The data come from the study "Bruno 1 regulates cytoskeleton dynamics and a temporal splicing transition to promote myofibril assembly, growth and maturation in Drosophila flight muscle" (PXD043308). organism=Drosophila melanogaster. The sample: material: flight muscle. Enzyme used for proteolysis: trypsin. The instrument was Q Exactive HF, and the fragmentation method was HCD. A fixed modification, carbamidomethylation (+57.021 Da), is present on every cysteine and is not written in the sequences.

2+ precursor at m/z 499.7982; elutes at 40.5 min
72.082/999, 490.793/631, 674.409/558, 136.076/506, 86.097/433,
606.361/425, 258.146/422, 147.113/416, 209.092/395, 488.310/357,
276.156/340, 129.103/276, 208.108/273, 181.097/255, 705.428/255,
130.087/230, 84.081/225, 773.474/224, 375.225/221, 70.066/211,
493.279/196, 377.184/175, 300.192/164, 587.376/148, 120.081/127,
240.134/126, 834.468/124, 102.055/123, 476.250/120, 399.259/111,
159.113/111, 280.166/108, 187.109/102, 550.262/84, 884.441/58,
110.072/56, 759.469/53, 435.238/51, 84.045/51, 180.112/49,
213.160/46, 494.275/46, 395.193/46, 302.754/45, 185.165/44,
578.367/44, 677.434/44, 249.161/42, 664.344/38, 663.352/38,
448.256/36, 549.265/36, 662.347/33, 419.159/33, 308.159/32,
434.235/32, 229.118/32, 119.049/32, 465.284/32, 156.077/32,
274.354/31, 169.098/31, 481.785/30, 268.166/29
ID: QPVSVLVEK (secure, 99%)
Backbone bonds with an ion: 7 of 8
Species: Drosophila melanogaster
Precursor neutral mass: 997.582 Da
Order not shown by the fragments: Q1-P2
Identified fragments: {"immonium P": 70.066, "immonium V": 72.082, "immonium E-H2O": 84.045, "immonium K-NH3": 84.081, "immonium L/I": 86.097, "immonium E": 102.055, "y1-H2O": 129.103, "y1-NH3": 130.087, "y1": 147.113, "int(VS-CO)": 159.113, "int(VS-H2O)": 169.098, "int(VL-CO)": 185.165, "int(VS)": 187.109, "b2-H2O": 208.108, "b2-NH3": 209.092, "int(VL)": 213.160, "int(VE)": 229.118, "y2-H2O": 258.146, "y2": 276.156, "int(SVL)": 300.192, "b3-NH3": 308.159, "y3": 375.225, "b4-NH3": 395.193, "int(VSVL)": 399.259, "y4": 488.310, "precursor-H2O^2": 490.793, "b5-H2O": 493.279, "y5": 587.376, "b6-H2O": 606.361, "y6": 674.409, "b7-H2O": 705.428, "y7": 773.474, "b8-H2O": 834.468}